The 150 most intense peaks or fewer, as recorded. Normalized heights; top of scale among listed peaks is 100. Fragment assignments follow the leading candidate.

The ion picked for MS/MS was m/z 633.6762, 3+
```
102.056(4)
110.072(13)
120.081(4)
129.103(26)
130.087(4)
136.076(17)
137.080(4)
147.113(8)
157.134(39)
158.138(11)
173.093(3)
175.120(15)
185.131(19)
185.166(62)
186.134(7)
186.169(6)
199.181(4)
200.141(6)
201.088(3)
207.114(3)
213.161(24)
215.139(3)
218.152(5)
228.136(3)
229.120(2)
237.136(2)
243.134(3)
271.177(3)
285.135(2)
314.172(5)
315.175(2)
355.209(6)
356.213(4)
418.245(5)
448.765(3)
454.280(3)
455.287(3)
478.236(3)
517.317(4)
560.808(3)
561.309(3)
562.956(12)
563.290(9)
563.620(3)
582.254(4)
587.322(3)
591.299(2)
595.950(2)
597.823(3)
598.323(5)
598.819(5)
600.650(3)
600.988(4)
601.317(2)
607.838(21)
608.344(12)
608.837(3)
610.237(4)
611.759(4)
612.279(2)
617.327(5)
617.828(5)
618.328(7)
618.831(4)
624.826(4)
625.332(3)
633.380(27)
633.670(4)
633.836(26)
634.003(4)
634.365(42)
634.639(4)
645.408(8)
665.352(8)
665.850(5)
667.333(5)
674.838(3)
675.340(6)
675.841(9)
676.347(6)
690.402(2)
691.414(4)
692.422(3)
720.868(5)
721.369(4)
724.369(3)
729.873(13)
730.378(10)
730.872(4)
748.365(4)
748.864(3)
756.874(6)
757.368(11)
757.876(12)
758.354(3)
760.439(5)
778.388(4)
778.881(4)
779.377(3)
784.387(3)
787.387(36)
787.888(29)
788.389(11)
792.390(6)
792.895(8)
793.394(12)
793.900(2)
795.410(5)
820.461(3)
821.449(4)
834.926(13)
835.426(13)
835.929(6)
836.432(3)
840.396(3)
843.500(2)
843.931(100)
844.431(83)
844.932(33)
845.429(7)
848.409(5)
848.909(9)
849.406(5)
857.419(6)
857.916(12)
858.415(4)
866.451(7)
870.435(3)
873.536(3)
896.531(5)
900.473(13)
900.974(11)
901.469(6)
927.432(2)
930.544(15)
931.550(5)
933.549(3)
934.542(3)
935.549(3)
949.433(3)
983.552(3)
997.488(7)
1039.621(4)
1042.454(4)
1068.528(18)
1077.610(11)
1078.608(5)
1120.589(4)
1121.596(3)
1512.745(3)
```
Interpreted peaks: {"175.120": "y1", "418.245": "y3", "517.317": "y4", "645.408": "y5", "760.439": "y6", "930.544": "y8", "1077.610": "y9", "607.838": "y10++", "665.352": "y11++", "729.873": "y12++", "787.387": "y13++", "843.931": "y14++", "562.956": "y14+++", "900.473": "y15++", "600.650": "y15+++", "213.161": "b2", "720.868": "y12-H2O++", "778.388": "y13-H2O++", "778.881": "y13-NH3++", "834.926": "y14-H2O++", "667.333": "b6-H2O", "185.166": "a2", "633.670": "parent+++", "229.120": "internal LD", "285.135": "internal HF", "102.056": "imm(E)", "110.072": "imm(H)", "120.081": "imm(F)", "186.169": "a2 isotope", "563.290": "y14+++ isotope", "563.620": "y14+++ 2nd isotope", "600.988": "y15+++ isotope", "601.317": "y15+++ 2nd isotope", "608.344": "y10++ isotope", "634.003": "parent+++ isotope", "665.850": "y11++ isotope", "721.369": "y12-H2O++ isotope", "730.378": "y12++ isotope", "779.377": "y13-NH3++ isotope", "787.888": "y13++ isotope", "788.389": "y13++ 2nd isotope", "835.426": "y14-H2O++ isotope", "835.929": "y14-H2O++ 2nd isotope", "836.432": "y14-H2O++ 3rd isotope", "844.431": "y14++ isotope", "844.932": "y14++ 2nd isotope", "845.429": "y14++ 3rd isotope", "900.974": "y15++ isotope", "901.469": "y15++ 2nd isotope", "931.550": "y8 isotope", "1078.608": "y9 isotope"}
Likeliest peptide: VILDEDHFGLDKVKDR
Posterior probability: 0.99
Modified residues: none; Calculated monoisotopic mass: 1897.9898 Da; Precursor mass error: +8.9 ppm; Intensity explained: 53%; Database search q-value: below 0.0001; Protein: Lon protease (lon, A0A0H3A8D8); Residues: 400-415; Protein's organism: Nitratidesulfovibrio vulgaris
Looks chimeric with: AKAMAAFVMAEK (2+, m/z 634.33): y1 147.113, b2 200.141, b3 271.177, y4 478.236, y6 724.369, y7 795.410, y8 866.451, y9 997.488, y10 1068.528

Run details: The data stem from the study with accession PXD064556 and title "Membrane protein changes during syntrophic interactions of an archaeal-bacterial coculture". The study's record names Nitratidesulfovibrio vulgaris str. Hildenborough and Methanococcus maripaludis S2. Recorded for this sample: material: whole cells; medium: CCMA medium, anaerobic, 37 °C; time: stationary phase. Peptides were generated by digestion with trypsin. The peptide ions were fragmented by HCD; the mass spectrometer was Orbitrap Exploris 480.